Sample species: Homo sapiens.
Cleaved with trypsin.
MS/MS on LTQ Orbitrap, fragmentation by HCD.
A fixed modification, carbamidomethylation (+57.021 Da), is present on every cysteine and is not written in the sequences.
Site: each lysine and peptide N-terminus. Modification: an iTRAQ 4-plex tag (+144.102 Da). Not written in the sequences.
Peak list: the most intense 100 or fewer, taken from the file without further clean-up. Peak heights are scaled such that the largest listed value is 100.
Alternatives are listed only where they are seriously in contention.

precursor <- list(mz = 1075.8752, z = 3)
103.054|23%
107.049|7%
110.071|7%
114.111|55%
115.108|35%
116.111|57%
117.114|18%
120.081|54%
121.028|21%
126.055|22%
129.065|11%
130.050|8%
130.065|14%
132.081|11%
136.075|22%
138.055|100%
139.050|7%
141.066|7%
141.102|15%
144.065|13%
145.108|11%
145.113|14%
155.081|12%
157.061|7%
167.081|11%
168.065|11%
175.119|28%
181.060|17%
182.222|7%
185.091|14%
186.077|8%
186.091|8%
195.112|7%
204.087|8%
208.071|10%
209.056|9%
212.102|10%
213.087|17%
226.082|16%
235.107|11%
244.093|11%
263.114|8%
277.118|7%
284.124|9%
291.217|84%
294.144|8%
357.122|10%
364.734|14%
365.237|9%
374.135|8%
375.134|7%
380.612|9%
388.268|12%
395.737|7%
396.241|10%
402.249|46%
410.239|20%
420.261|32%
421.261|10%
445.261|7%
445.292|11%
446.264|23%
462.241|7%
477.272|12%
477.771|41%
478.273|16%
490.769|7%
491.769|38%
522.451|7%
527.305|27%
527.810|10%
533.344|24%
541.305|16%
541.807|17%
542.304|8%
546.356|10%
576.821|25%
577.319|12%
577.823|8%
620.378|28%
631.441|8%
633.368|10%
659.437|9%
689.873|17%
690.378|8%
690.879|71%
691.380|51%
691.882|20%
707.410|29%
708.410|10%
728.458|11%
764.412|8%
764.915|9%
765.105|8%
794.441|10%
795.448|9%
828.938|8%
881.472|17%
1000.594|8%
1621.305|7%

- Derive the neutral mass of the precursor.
  3224.604 Da, obtained as 3 × (m/z − 1.00728).

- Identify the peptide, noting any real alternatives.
  EKLCYVALDFENEMATAASSSSLEK
Certainty: 0.99

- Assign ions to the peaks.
  291.217 y1, 420.261 y2, 533.344 y3, 620.378 y4, 707.410 y5, 794.441 y6, 881.472 y7, 546.356 b2, 659.437 b3, 410.239 b4^2, 491.769 b5^2, 541.305 b6^2, 576.821 b7^2, 633.368 b8^2, 690.879 b9^2, 764.412 b10^2, 828.938 b11^2, 402.249 y2-H2O, 631.441 a3, 357.122 internal NEM-H2O, 375.134 internal NEM, 120.081 F immonium, 136.075 Y immonium, 114.111 reporter, 115.108 reporter, 116.111 reporter, 117.114 reporter, 421.261 y2+i, 541.807 b6^2+i, 542.304 b6^2+2i, 577.319 b7^2+i, 577.823 b7^2+2i, 691.380 b9^2+i, 691.882 b9^2+2i, 708.410 y5+i, 764.915 b10^2+i, 795.448 y6+i

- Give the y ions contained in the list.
  y1, y2, y3, y4, y5, y6 and y7.

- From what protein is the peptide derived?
  Actin, alpha skeletal muscle (ACTA1, P68133), residues 216 to 240 (shared; other genes: 3).